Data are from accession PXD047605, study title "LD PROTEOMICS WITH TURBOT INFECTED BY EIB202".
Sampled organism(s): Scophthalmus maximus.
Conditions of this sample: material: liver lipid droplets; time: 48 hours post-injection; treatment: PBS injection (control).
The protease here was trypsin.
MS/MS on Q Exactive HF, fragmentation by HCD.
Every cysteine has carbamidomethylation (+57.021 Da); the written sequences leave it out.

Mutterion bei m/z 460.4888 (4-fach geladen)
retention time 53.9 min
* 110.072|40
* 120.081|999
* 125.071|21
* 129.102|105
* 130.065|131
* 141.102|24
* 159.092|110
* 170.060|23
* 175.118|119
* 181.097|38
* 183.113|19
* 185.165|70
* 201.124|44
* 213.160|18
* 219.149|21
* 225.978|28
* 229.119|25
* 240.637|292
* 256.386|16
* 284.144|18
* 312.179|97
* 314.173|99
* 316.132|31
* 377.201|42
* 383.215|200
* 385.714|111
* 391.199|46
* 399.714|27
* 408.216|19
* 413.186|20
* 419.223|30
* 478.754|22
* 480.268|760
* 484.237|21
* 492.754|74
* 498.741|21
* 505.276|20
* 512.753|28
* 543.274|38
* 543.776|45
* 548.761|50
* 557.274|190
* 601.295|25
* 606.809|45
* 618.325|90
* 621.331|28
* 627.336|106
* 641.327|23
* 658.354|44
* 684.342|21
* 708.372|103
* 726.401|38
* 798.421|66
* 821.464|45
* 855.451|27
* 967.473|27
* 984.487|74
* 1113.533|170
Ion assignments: 120.081 = imm F; 480.268 = y4; 240.637 = y4 2+; 383.215 = y3; 557.274 = b9 2+; 1113.533 = b9; 175.118 = y1; 159.092 = imm W; 627.336 = y5; 314.173 = y5 2+; 312.179 = y2; 618.325 = b5; 492.754 = b8 2+; 984.487 = b8; 798.421 = b7; 548.761 = b9-NH3 2+; 391.199 = b3; 606.809 = b10 2+; 201.124 = int(DL-CO); 110.072 = imm H; 726.401 = y6; 181.097 = int(T(-18.01)P); 316.132 = int(WE); 419.223 = y7-H2O 2+; 512.753 = y8-NH3 2+; 399.714 = b7 2+; 967.473 = b8-NH3; 855.451 = y7; 229.119 = int(DL); 601.295 = b5-NH3; 684.342 = b6-NH3; 484.237 = b8-NH3 2+; 413.186 = int(PWE)
Call: KFDLNT(-18.01)PWEVFPAHR (high)
Elemental formula: C88H123N23O21 | Calculated mass: 1837.9264 Da | Error: -0.2 ppm | Intensity explained: 79% | Backbone bonds with an ion: 10 of 14 | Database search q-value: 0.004 | Precursor neutral mass: 1837.926 Da